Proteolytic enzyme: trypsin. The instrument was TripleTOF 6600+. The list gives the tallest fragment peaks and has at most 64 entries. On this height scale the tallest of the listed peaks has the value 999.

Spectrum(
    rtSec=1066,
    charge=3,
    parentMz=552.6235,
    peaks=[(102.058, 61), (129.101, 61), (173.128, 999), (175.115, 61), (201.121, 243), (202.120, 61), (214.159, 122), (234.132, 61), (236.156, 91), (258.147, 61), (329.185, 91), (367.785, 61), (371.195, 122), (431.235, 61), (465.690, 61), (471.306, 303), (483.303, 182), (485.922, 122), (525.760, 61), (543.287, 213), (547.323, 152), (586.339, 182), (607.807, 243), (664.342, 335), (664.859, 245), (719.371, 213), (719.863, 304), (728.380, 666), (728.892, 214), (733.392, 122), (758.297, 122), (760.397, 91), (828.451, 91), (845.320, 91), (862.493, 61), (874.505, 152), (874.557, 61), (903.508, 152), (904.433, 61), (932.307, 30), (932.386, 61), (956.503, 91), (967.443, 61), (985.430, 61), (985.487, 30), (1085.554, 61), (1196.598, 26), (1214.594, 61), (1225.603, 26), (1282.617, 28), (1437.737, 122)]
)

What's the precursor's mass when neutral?
Neutral mass = 3 × (m/z − 1.00728) = 1654.849 Da.

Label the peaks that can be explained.
471.306	y4
236.156	y4^2
586.339	y5
828.451	y7
956.503	y8
1085.554	y9
543.287	y9^2
1214.594	y10
607.807	y10^2
664.342	y11^2
728.380	y12^2
485.922	y12^3
201.121	b2
329.185	b3
1282.617	b11
1196.598	y10-18
1437.737	y12-18
719.371	y12-18^2
719.863	y12-17^2
173.128	a2
371.195	internal QLE

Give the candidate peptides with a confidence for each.
- SLQLEEQELDPAKR, probability 99%